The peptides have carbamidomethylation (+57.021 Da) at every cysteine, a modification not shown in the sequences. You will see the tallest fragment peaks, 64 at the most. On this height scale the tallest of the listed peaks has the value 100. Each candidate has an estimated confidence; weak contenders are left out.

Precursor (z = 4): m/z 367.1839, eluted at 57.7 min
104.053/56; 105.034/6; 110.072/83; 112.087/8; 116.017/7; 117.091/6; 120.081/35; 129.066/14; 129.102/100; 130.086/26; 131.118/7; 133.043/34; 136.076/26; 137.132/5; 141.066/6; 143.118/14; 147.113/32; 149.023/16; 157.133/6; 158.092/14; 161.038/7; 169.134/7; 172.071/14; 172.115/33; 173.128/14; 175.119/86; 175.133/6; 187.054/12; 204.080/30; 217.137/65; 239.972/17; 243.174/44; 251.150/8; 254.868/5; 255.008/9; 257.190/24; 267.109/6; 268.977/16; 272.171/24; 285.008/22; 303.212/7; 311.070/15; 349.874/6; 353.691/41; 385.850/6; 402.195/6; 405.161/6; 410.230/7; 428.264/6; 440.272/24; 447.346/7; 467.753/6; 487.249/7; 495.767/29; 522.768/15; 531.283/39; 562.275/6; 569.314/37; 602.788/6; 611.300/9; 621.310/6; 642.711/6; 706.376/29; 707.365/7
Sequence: MLCAGNLHEHKR (99%)
PTMs: only the fixed ones
Monoisotopic mass: 1464.7078 Da
Error: -0.9 ppm
Bonds covered: 9 of 11
Protein match: Neurotrypsin (PRSS12, P56730)
Measured neutral mass: 1464.706 Da
Peak assignments: 104.053 Imm-M, 110.072 Imm-H, 112.087 Imm-R-17, 129.066 int(AG), 133.043 Imm-C(cam), 158.092 y1-17, 172.071 int(GN), 175.119 y1, 217.137 a2, 251.150 int(LH), 267.109 int(HE), 303.212 y2, 353.691 y5(2+), 405.161 b3, 410.230 y6(2+), 440.272 y3, 487.249 y8-17(2+), 495.767 y8(2+), 522.768 y9-17(2+), 531.283 y9(2+), 569.314 y4, 602.788 y10-17(2+), 611.300 y10(2+), 706.376 y5

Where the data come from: Source organism: Homo sapiens. Sample details: material: ejaculated spermatozoa. Digestion of the proteins employed trypsin. Fragmentation mode: HCD.